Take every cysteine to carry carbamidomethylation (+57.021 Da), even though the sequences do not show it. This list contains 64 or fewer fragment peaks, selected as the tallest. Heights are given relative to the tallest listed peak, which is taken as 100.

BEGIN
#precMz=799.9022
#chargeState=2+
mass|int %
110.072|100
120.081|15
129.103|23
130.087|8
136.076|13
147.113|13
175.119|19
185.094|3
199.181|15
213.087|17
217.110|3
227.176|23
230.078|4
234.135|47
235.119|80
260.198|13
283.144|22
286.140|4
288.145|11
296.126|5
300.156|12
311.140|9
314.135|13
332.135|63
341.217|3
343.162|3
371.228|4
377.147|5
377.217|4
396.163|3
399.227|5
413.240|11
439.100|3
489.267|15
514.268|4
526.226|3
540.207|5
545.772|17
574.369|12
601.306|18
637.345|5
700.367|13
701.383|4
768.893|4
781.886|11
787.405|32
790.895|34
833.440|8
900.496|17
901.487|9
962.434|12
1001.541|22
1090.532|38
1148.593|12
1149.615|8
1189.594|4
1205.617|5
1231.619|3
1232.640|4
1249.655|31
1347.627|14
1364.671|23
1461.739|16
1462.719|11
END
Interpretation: HPDTFTLSVSHTTR, probability 0.99
Modified residues: none; Calculated monoisotopic mass: 1597.7849 Da; Explained intensity: 56%; Protein match: guanylate kinase (NCU06300, Q7SAD0); Position in protein: 54-67; Taxon: Neurospora crassa; Stretches of unproven order: none
Peak annotations:
110.072: immonium H
235.119: b2
332.135: b3-H2O
790.895: precursor-H2O^2+
787.405: y7
1249.655: y11
1364.671: y12
1001.541: y9
175.119: y1
601.306: y5
213.087: internal PD
900.496: y8
1461.739: y13
120.081: immonium F
314.135: internal PDT
700.367: y6
1148.593: y10
296.126: internal PDT-H2O
377.217: y3
514.268: y4
1232.640: y11-NH3
185.094: internal PD-CO
217.110: b2-H2O
1231.619: y11-H2O

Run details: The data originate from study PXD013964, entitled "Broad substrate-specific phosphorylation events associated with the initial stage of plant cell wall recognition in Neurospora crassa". Sample source (organism): Neurospora crassa. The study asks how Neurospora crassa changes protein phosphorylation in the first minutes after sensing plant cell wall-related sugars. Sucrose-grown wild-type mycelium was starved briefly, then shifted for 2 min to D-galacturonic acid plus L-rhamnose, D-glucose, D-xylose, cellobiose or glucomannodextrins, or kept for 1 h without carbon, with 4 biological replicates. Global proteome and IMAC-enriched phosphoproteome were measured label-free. Digest: trypsin. Note that the instrument was Q Exactive.